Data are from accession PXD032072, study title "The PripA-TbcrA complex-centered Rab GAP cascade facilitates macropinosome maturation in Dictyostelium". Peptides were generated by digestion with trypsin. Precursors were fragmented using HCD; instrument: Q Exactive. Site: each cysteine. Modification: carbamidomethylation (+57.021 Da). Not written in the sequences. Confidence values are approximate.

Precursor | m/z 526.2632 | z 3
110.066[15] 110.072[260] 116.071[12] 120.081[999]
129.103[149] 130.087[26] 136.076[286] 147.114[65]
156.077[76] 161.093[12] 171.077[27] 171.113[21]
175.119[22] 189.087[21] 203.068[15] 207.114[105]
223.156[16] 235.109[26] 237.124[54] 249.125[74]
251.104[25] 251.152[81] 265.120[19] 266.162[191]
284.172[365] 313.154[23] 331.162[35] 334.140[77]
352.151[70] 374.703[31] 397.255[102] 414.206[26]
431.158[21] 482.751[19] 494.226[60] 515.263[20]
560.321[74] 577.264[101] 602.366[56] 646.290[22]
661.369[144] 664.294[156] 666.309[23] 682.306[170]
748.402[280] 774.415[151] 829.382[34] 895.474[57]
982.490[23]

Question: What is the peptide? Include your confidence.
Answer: KSDYTSFSTYIHK, probability 0.99

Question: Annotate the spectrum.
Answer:
110.072  immonium H
120.081  immonium F
129.103  y1-H2O
130.087  y1-NH3
136.076  immonium Y
147.114  y1
161.093  internal TS-CO
171.077  internal TS-H2O
189.087  internal TS
203.068  internal SD
207.114  internal SF-CO
223.156  internal IH-CO
235.109  internal SF
237.124  internal YT-CO
251.152  internal IH
265.120  internal YT
266.162  y2-H2O
284.172  y2
313.154  b3-H2O
331.162  b3
334.140  internal YTS-H2O
352.151  internal YTS
374.703  y6²⁺
397.255  y3
482.751  y8-H2O²⁺
494.226  b4
515.263  internal TYIH
560.321  y4
577.264  b5-H2O
661.369  y5
664.294  b6-H2O
682.306  b6
748.402  y6
829.382  b7
895.474  y7

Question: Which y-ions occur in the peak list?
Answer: y1, y2, y3, y4, y5, y6 and y7.

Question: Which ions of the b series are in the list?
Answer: b3, b4, b6 and b7.